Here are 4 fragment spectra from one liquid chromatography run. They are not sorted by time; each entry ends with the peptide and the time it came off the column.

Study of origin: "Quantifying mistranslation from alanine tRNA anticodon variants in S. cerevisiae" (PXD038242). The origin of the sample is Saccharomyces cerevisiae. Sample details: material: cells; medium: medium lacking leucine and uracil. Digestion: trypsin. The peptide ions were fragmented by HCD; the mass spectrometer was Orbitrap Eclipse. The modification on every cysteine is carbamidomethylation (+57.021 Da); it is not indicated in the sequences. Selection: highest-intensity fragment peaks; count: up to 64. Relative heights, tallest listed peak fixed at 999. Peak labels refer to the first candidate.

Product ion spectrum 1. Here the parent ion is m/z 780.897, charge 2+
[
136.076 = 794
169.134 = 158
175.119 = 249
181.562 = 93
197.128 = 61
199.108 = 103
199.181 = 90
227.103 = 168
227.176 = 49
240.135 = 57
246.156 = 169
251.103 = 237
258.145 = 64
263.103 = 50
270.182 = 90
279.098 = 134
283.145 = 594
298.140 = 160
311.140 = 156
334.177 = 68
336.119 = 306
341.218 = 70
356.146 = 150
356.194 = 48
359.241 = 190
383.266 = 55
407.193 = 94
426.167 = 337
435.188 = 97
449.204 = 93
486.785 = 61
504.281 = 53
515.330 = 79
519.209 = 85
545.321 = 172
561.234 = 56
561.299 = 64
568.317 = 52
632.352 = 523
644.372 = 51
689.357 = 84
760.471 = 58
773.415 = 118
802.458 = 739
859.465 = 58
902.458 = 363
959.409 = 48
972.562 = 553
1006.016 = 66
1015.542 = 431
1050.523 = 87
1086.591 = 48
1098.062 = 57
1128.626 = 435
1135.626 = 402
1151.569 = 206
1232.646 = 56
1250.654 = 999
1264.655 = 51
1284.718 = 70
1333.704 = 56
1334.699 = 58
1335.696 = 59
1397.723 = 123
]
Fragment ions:
175.119 y1 +R
246.156 y2 +A
359.241 y3 +L
545.321 y4 +W
632.352 y5 +S
802.458 y6 +K[+42.0106]
972.562 y7 +K[+42.0106]
486.785 y7^2+
1135.626 y8 +Y
568.317 y8^2+
1250.654 y9 +D
1397.723 y10 +F
311.140 b2 +YF
426.167 b3 +D
1232.646 y9-H2O
283.145 a2
240.135 internal K[+42.0106]S-H2O
251.103 internal DY-CO
258.145 internal K[+42.0106]S
263.103 internal FD
279.098 internal DY
334.177 internal YK[+42.0106]
341.218 internal K[+42.0106]K[+42.0106]
449.204 internal DYK[+42.0106]
504.281 internal YK[+42.0106]K[+42.0106]
136.076 immonium Y
Top hit: YFDYK[+42.0106]K[+42.0106]SWLAR, probability 90%
RT: 70.1 min

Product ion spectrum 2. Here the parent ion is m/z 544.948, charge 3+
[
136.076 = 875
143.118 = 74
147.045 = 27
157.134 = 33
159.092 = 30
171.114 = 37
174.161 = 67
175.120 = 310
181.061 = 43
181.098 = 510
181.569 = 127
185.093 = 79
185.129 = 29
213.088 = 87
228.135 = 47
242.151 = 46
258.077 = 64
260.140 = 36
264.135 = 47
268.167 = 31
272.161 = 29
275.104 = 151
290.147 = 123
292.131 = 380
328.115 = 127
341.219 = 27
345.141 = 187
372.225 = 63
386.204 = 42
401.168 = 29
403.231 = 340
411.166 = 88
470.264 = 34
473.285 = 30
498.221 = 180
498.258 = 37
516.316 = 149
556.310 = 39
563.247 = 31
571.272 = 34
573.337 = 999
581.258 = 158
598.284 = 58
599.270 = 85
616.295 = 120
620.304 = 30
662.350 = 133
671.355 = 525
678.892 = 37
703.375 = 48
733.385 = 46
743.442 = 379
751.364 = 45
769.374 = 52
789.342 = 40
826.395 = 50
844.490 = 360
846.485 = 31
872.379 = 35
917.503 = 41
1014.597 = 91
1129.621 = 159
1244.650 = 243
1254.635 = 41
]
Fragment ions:
175.120 y1 +R
290.147 y2 +D
403.231 y3 +L
516.316 y4 +I
573.337 y5 +G
743.442 y6 +K[+42.0106]
372.225 y6^2+
844.490 y7 +T
1014.597 y8 +K[+42.0106]
1129.621 y9 +D
1244.650 y10 +D
671.355 y11^2+ +P
292.131 b2 +YQ
789.342 b6
386.204 y3-NH3
556.310 y5-NH3
662.350 y11-H2O^2+
275.104 b2-NH3
872.379 b7-H2O
264.135 a2
171.114 internal GI
185.093 internal PD-CO
213.088 internal PD
228.135 internal K[+42.0106]G
272.161 internal K[+42.0106]T
328.115 internal PDD
341.219 internal K[+42.0106]GI
401.168 internal DDK[+42.0106]
498.221 internal PDDK[+42.0106]
599.270 internal PDDK[+42.0106]T
769.374 internal PDDK[+42.0106]TK[+42.0106]
136.076 immonium Y
143.118 immonium K(ac)
Top hit: YQPDDK[+42.0106]TK[+42.0106]GILDR, probability 90%
RT: 48.0 min

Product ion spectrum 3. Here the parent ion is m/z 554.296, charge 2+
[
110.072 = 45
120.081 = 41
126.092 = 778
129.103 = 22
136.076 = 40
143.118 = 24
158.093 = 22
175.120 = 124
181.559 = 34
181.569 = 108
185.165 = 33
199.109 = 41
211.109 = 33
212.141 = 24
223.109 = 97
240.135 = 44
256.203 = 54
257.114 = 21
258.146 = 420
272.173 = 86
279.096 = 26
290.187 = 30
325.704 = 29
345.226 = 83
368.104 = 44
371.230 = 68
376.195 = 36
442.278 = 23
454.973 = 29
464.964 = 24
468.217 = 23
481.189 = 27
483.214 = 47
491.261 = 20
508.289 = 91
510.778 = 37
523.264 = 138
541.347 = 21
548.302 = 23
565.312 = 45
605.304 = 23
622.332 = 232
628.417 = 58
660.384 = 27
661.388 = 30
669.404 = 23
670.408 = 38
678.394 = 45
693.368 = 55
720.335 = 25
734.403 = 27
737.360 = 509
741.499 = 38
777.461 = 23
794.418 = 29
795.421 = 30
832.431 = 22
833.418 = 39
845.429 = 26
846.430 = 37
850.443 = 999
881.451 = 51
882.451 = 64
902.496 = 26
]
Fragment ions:
175.120 y1 +R
345.226 y3 +GL
508.289 y4 +Y
622.332 y5 +N
737.360 y6 +D
850.443 y7 +L
510.778 y8^2+ +K[+42.0106]
258.146 b2 +SK[+42.0106]
371.230 b3 +L
158.093 y1-NH3
491.261 y4-NH3
605.304 y5-NH3
720.335 y6-NH3
832.431 y7-H2O
833.418 y7-NH3
240.135 b2-H2O
126.092 immonium K(ac)-NH3
136.076 immonium Y
143.118 immonium K(ac)
Top hit: SK[+42.0106]LDNYGLR, probability 99%
RT: 41.1 min

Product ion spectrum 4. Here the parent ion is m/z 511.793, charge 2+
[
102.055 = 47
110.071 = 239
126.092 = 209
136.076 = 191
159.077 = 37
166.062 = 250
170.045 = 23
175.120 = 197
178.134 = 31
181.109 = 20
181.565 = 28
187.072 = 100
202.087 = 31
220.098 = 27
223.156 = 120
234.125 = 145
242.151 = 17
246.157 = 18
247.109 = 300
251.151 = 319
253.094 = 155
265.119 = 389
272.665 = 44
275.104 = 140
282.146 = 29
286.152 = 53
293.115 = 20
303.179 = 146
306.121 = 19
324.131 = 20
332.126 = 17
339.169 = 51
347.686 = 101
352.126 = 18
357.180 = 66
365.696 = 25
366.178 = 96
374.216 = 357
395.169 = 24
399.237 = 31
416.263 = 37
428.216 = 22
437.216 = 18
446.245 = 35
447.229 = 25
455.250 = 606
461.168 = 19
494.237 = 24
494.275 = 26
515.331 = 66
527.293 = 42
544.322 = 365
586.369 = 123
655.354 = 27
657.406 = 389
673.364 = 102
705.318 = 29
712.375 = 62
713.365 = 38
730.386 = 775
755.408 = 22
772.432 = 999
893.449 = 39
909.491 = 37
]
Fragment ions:
175.120 y1 +R
246.157 y2 +A
416.263 y3 +K[+42.0106]
515.331 y4 +V
586.369 y5 +A
657.406 y6 +A
772.432 y7 +D
909.491 y8 +H
455.250 y8^2+
251.151 b2 +IH
366.178 b3 +D
437.216 b4 +A
399.237 y3-NH3
755.408 y7-NH3
446.245 y8-H2O^2+
223.156 a2
159.077 internal DA-CO
187.072 internal DA
242.151 internal K[+42.0106]A
253.094 internal HD
324.131 internal HDA
357.180 internal DAAV
395.169 internal HDAA
110.071 immonium H
126.092 immonium K(ac)-NH3
Top hit: IHDAAVK[+42.0106]AR, probability 99%
RT: 12.3 min